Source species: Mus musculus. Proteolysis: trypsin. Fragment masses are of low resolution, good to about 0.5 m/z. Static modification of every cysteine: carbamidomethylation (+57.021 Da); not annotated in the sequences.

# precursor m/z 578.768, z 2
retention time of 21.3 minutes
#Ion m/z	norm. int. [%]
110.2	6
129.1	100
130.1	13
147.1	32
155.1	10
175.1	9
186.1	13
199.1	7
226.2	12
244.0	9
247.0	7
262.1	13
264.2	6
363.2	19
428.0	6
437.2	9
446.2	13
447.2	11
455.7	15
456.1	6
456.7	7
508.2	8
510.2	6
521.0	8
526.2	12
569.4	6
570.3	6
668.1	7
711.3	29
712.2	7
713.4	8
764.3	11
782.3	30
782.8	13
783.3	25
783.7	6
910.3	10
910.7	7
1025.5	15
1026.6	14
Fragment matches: 129.1: y1-18, 147.1: y1, 782.3: y7, 711.3: y6, 363.2: y3, 1025.5: y9, 455.7: y8^2+, 446.2: b4, 262.1: y2, 526.2: y4, 764.3: y7-18, 244.0: y2-18, 508.2: y4-18, 712.2: y6 M+1, 247.0: b2, 428.0: b4-18
Top candidate: MDKAGQYTDK
Conf.: high, 99%
Alternatives: none found
Formula: C48H77N13O18S | Backbone bonds with an ion: 8 of 9 | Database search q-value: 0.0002 | Protein: Complement C3 (C3, P01027) | Organism: Mus musculus